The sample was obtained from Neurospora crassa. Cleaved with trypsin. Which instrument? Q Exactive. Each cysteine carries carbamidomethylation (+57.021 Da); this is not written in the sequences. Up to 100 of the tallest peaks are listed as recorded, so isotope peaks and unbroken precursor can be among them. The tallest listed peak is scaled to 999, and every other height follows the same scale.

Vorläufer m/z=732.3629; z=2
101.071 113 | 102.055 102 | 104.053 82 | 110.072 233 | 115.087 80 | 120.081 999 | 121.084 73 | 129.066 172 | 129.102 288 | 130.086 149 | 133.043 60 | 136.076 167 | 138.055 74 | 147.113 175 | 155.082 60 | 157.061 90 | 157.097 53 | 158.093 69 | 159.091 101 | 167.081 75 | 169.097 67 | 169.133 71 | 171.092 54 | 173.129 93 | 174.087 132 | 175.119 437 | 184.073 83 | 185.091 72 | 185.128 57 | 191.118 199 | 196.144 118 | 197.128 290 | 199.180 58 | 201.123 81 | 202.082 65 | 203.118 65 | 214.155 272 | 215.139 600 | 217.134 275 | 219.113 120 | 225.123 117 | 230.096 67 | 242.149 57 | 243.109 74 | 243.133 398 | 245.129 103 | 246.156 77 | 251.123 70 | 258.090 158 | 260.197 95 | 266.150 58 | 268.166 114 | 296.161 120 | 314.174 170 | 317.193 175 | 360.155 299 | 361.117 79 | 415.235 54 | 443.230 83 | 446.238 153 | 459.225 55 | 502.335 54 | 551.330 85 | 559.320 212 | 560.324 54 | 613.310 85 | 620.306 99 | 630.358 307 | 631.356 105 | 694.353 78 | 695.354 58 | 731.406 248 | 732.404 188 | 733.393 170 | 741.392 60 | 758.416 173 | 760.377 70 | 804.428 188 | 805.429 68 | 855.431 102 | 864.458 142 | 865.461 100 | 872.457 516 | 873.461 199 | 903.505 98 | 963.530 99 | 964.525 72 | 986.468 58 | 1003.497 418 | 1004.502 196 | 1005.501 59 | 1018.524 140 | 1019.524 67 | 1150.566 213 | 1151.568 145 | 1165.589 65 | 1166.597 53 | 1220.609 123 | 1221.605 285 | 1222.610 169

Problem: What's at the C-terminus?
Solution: Arginine [R].

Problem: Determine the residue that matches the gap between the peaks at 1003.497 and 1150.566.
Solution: The match is phenylalanine (F): gap 147.069, residue mass 147.068.

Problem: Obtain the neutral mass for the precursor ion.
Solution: 1462.711 Da, found by subtracting 1.00728 from the m/z and multiplying the difference by 2.

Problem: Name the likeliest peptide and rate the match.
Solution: ELAFMNQALEAAR
Assignment confidence: fairly confident, 90%

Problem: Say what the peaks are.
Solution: 101.071 (imm(Q)) | 102.055 (a1) | 104.053 (imm(M)) | 120.081 (imm(F)) | 121.084 (imm(F) M+1) | 158.093 (y1-NH3) | 175.119 (y1) | 185.128 (int LA) | 191.118 (int AF-CO) | 215.139 (a2) | 219.113 (int AF) | 225.123 (b2-H2O) | 243.109 (int NQ) | 243.133 (b2) | 246.156 (y2) | 296.161 (b3-H2O) | 314.174 (b3) | 317.193 (y3) | 443.230 (b4-H2O) | 446.238 (y4) | 559.320 (y5) | 560.324 (y5 M+1) | 630.358 (y6) | 631.356 (y6 M+1) | 741.392 (y7-NH3) | 758.416 (y7) | 855.431 (y8-NH3) | 872.457 (y8) | 873.461 (y8 M+1) | 986.468 (y9-NH3) | 1003.497 (y9) | 1004.502 (y9 M+1) | 1005.501 (y9 M+2) | 1150.566 (y10) | 1151.568 (y10 M+1) | 1221.605 (y11) | 1222.610 (y11 M+1)

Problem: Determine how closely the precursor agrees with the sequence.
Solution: Calculated m/z: 732.3692; error: -8.6 ppm.

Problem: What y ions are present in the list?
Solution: y1, y2, y3, y4, y5, y6, y7, y8, y9, y10 and y11.